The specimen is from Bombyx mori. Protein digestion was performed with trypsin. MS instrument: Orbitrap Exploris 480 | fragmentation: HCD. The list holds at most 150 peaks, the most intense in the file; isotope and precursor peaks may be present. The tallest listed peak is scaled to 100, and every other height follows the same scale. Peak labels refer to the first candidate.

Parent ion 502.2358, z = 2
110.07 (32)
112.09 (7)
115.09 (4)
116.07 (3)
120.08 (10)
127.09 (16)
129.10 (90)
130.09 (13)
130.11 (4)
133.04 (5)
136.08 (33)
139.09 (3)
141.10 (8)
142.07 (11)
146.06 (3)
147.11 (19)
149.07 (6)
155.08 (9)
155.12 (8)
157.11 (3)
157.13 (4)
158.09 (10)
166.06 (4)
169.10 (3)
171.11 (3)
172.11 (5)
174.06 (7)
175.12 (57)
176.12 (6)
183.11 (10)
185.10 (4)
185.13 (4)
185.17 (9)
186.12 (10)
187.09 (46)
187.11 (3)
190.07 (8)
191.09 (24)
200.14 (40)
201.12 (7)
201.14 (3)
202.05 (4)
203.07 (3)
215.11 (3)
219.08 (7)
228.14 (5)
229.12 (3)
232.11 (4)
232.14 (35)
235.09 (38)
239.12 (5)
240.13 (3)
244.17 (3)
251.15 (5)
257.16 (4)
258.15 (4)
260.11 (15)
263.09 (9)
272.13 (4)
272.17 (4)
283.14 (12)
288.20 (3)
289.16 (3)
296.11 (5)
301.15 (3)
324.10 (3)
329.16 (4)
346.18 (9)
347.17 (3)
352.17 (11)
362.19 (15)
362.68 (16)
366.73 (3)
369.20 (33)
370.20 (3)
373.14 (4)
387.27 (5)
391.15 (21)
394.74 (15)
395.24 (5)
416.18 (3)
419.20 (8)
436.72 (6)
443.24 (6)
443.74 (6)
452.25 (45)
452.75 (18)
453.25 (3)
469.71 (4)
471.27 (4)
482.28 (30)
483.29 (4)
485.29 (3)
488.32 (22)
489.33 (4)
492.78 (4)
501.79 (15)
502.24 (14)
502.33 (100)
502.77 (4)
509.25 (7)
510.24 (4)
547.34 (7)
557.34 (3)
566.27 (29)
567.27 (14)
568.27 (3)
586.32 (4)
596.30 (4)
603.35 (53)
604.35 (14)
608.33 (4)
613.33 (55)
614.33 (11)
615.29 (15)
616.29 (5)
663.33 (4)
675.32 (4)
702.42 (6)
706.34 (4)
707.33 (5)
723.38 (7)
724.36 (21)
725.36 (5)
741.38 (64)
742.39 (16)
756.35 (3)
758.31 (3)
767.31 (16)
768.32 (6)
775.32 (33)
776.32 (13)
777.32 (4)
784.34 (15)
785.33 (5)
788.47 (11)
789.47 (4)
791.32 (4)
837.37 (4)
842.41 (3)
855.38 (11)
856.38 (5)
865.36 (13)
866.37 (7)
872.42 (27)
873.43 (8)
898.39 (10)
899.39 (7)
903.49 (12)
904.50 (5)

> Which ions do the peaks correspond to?
175.12	y1 +R
232.14	y2 +G
369.20	y3 +H
482.28	y4 +I
613.33	y5 +M
741.38	y6 +Q
872.42	y7 +M
436.72	y7(2+)
263.09	b2 +MM
391.15	b3 +Q
157.11	y1-H2O
158.09	y1-NH3
352.17	y3-NH3
596.30	y5-NH3
724.36	y6-NH3
362.68	y6-NH3(2+)
235.09	a2
502.24	parent(2+)
110.07	imm(H)
112.09	imm(R-NH3)
176.12	y1 isotope
370.20	y3 isotope
483.29	y4 isotope
614.33	y5 isotope
725.36	y6-NH3 isotope
742.39	y6 isotope
873.43	y7 isotope

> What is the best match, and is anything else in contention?
MMQMIHGR [confident, 99%]